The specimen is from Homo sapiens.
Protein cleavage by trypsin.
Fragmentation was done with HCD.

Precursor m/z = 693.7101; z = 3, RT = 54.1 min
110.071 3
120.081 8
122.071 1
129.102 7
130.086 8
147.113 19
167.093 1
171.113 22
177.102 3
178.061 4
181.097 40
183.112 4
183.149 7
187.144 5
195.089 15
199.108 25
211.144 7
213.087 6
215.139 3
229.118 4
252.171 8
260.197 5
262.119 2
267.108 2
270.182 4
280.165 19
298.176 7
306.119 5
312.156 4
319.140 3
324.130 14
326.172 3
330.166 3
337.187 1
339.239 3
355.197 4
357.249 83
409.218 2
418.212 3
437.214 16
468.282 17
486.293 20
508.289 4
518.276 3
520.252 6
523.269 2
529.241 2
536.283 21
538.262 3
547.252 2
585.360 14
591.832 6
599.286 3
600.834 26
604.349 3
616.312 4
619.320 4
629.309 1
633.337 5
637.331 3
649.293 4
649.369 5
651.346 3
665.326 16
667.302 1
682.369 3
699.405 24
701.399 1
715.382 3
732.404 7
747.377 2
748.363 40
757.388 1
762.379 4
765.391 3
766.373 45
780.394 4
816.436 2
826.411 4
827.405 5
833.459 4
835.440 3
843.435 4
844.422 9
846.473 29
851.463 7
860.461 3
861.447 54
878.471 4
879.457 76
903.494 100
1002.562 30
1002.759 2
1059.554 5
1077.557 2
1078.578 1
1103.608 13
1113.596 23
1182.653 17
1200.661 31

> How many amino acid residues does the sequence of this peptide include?
Length: 19 residues.

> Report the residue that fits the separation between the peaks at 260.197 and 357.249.
Between the peaks lies a gap of 97.052, matching proline (P), for which the residue mass is 97.053.

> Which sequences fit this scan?
* GHQ(+0.98)LVETLPTVGFNVEPLK | confident

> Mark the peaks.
[(147.113, "y1"), (260.197, "y2"), (357.249, "y3"), (486.293, "y4"), (585.360, "y5"), (699.405, "y6"), (846.473, "y7"), (903.494, "y8"), (1002.562, "y9"), (1103.608, "y10"), (1200.661, "y11"), (600.834, "y11++"), (195.089, "b2"), (324.130, "b3"), (437.214, "b4"), (536.283, "b5"), (665.326, "b6"), (766.373, "b7"), (879.457, "b8"), (1077.557, "b10"), (129.102, "y1-H2O"), (130.086, "y1-NH3"), (339.239, "y3-H2O"), (468.282, "y4-H2O"), (1182.653, "y11-H2O"), (591.832, "y11-H2O++"), (306.119, "b3-H2O"), (518.276, "b5-H2O"), (748.363, "b7-H2O"), (861.447, "b8-H2O"), (1059.554, "b10-H2O"), (167.093, "a2"), (409.218, "a4"), (508.289, "a5"), (637.331, "a6"), (851.463, "a8"), (171.113, "internal PT-CO"), (181.097, "internal PT-H2O"), (183.149, "internal LP-CO"), (187.144, "internal TL-CO"), (199.108, "internal PT"), (211.144, "internal LP"), (215.139, "internal TL"), (229.118, "internal VE"), (262.119, "internal FN"), (267.108, "internal HQ(+0.98)"), (280.165, "internal PTV-H2O"), (298.176, "internal PTV"), (312.156, "internal VET-H2O"), (319.140, "internal GFN"), (326.172, "internal VEP"), (330.166, "internal VET"), (355.197, "internal PTVG"), (418.212, "internal VGFN"), (616.312, "internal PTVGFN"), (110.071, "immonium H"), (120.081, "immonium F")]

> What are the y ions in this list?
y1, y2, y3, y4, y5, y6, y7, y8, y9, y10 and y11.

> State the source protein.
ADP-ribosylation factor-like protein 11 (ARL11, Q969Q4), residues 34 to 52.

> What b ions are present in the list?
b2, b3, b4, b5, b6, b7, b8 and b10.